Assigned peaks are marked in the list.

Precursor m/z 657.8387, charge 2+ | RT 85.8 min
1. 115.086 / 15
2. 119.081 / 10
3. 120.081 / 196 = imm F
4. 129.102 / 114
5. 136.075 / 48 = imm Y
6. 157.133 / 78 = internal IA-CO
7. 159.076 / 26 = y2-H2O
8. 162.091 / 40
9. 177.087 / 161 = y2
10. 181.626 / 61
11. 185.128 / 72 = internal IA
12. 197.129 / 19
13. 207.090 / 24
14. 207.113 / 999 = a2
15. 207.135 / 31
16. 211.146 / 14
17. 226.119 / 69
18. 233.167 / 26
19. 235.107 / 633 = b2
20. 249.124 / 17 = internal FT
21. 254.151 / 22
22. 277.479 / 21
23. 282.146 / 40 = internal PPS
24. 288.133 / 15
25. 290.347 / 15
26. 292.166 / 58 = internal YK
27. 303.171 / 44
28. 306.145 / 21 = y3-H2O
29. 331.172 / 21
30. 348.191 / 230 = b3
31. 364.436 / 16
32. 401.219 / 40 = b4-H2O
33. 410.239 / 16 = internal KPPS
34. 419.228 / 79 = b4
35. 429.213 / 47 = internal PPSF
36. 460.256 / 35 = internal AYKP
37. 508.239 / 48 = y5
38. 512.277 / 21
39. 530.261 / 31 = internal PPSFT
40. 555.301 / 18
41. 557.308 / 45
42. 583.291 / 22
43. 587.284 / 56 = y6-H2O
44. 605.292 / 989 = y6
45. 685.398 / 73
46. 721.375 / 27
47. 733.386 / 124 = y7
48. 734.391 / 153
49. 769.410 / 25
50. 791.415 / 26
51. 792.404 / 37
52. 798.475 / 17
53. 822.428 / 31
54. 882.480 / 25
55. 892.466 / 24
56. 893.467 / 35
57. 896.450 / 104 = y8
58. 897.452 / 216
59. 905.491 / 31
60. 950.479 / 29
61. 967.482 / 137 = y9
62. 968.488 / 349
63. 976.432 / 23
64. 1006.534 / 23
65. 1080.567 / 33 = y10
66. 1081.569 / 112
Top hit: SFIAYKPPSFTG
Confidence: 99%
Lower-ranked matches: -
PTMs: none | Elemental formula: C64H91N13O17 | Matched intensity: 69% | Bond coverage: 7 of 11 | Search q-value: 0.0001 | Observed mass: 1313.663 Da | Order not fixed by the main ion series: S1-F2, P8-F10, T11-G12

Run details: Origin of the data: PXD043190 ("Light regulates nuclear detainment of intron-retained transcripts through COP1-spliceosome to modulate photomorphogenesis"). The sample derives from Arabidopsis thaliana. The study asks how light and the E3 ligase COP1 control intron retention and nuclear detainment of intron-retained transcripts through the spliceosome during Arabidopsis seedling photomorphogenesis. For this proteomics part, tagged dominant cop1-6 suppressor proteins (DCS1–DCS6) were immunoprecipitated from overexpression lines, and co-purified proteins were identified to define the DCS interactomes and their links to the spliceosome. The sample: genotype: DCS1 overexpression (YFP tag); treatment: immunoprecipitation bait DCS1 (YFP tag). The protease here was trypsin. The instrument was Orbitrap Fusion, and the fragmentation method was HCD.